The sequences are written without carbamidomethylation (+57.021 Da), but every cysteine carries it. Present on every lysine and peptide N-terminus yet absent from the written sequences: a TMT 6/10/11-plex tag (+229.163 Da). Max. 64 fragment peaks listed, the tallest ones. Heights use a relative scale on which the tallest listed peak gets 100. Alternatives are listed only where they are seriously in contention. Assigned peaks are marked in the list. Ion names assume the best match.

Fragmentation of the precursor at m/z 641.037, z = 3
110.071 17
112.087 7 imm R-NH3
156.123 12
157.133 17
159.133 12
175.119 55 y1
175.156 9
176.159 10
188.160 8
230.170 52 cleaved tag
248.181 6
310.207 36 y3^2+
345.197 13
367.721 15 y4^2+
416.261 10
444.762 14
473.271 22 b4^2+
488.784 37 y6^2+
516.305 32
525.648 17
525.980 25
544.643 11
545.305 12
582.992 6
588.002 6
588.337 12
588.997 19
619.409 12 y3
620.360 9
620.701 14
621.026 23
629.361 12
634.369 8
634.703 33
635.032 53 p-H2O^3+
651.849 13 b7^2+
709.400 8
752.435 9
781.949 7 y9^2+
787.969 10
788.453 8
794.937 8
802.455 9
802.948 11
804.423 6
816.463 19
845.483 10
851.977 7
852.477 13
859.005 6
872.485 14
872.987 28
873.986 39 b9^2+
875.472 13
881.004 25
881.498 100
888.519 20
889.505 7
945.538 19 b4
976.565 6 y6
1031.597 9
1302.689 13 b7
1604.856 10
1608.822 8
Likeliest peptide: ENKDLEDSKR [0.95]
Chemical formula: C73[13C]12H144N19[15N]3O27; Theoretical neutral mass: 1920.0885 Da; From protein: Golgi membrane protein 1 (GOLM1, A0A8V0XUQ5); Position in protein: 179-188; Protein's organism: Gallus gallus; Precursor neutral mass: 1920.089 Da; Stretches of unproven order: N2-D4, L5-E6, S8-K9

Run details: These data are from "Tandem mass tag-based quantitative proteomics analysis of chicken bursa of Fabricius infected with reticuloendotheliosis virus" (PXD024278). Organism: Gallus gallus. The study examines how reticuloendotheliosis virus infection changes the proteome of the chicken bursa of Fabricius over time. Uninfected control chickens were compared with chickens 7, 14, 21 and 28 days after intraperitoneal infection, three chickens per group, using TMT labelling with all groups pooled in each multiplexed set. The sample: strain: specific-pathogen-free chicken; material: bursa of Fabricius; fraction: 5. Cleaved with trypsin. Spectra from Q Exactive Plus, fragmentation method HCD.